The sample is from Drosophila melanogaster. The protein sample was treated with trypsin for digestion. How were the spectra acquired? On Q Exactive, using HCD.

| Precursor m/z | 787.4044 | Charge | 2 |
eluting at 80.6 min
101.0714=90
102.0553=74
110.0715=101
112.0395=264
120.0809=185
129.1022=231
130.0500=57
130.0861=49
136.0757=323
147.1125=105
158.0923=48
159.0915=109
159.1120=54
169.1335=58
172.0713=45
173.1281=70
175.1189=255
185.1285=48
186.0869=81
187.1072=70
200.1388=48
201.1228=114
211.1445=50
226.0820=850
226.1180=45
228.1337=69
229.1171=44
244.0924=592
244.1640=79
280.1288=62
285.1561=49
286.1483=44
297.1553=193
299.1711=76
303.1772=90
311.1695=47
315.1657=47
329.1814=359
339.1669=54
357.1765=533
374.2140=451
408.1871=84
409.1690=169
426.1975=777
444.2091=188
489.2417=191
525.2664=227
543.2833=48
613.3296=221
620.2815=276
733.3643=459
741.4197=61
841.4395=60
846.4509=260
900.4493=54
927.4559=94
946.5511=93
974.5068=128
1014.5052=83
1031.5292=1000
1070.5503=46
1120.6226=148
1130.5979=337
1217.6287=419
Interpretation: [Acetyl]-SNLSVGQIIMDAQR
How sure: 99%
Modifications: acetylation on the N-terminus | Calculated monoisotopic mass: 1572.7930 Da | Intensity explained: 75% | Backbone bonds with an ion: 13 of 13 | Protein match: FGFR1 oncogene partner 2 homolog (Fgop2, Q9VM65) | Location: 2-15 | Species: Drosophila melanogaster
Annotated peaks: 175.1189: y1, 303.1772: y2, 374.2140: y3, 489.2417: y4, 620.2815: y5, 733.3643: y6, 846.4509: y7, 974.5068: y8, 1031.5292: y9, 1130.5979: y10, 1217.6287: y11, 130.0500: b1, 244.0924: b2, 357.1765: b3, 444.2091: b4, 841.4395: b8, 158.0923: y1-NH3, 286.1483: y2-NH3, 1014.5052: y9-NH3, 226.0820: b2-H2O, 339.1669: b3-H2O, 426.1975: b4-H2O, 525.2664: b5-H2O, 102.0553: a1, 329.1814: a3, 159.1120: int. SV-CO, 173.1281: int. LS-CO, 186.0869: int. GQ, 187.1072: int. SV, 200.1388: int. NL-CO, 201.1228: int. LS, 228.1337: int. NL, 285.1561: int. VGQ, 297.1553: int. NLS-H2O, 299.1711: int. GQI, 315.1657: int. NLS, 101.0714: imm Q